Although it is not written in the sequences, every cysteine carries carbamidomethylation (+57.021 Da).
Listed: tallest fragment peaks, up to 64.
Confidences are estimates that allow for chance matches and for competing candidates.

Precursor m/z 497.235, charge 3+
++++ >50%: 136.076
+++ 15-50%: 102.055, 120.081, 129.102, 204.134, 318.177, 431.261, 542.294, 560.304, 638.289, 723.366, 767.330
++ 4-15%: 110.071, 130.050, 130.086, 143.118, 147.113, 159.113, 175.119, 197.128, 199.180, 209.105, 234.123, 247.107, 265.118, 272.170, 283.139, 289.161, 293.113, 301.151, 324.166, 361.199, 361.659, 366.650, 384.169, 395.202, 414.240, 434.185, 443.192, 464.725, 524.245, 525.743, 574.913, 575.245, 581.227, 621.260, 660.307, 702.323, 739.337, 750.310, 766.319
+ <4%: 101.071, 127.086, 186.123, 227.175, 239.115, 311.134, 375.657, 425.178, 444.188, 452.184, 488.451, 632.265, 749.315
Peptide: SVHAENEYELNGK
P(correct): 0.99
PTMs: none
Chemical formula: C63H96N18O24
Calculated mass: 1488.6845 Da
Share of listed intensity explained: 72%
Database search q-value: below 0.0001
Precursor neutral mass: 1488.683 Da
Ion assignments:
147.113: y1 +K
204.134: y2 +G
318.177: y3 +N
431.261: y4 +L
560.304: y5 +E
723.366: y6 +Y
324.166: b3 +SVH
395.202: b4 +A
524.245: b5 +E
638.289: b6 +N
767.330: b7 +E
384.169: b7^2+
129.102: y1-H2O
130.086: y1-NH3
186.123: y2-H2O
301.151: y3-NH3
542.294: y5-H2O
621.260: b6-NH3
311.134: b6-NH3^2+
749.315: b7-H2O
750.310: b7-NH3
375.657: b7-NH3^2+
159.113: a2
739.337: a7
209.105: HA internal
265.118: EY-CO internal
293.113: EY internal
102.055: imm(E)
110.071: imm(H)
136.076: imm(Y)

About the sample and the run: Digestion was done with trypsin. Spectra were recorded on Orbitrap Exploris 480 using HCD fragmentation.